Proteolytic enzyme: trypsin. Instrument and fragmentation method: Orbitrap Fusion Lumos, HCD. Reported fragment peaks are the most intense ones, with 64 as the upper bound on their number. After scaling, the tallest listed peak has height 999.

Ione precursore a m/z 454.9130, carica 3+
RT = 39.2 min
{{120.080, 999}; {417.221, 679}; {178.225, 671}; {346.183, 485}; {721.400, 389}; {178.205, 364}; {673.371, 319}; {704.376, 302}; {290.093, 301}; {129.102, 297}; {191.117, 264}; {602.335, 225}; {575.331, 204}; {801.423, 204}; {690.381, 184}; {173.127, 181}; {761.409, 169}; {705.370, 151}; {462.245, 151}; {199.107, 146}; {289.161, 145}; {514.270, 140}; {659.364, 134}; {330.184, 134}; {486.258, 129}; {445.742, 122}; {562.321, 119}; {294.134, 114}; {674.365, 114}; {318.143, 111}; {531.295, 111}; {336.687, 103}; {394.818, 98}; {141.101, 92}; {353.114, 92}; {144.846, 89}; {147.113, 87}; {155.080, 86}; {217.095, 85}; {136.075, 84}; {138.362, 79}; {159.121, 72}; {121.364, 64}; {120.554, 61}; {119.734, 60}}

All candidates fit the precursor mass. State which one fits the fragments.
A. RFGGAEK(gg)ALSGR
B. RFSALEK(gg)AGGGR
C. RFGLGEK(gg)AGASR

B, namely RFSALEK(gg)AGGGR. Ion types: b and y; matched: 0 for A, 8 for B and 1 for C.

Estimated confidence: firm, 99%
Interpreted peaks: 120.080 (Imm-F), 417.221 (y_5), 346.183 (y_4), 704.376 (b_6), 575.331 (b_5), 462.245 (b_4), 289.161 (y_3), 659.364 (y_6), 330.184 (y_6++)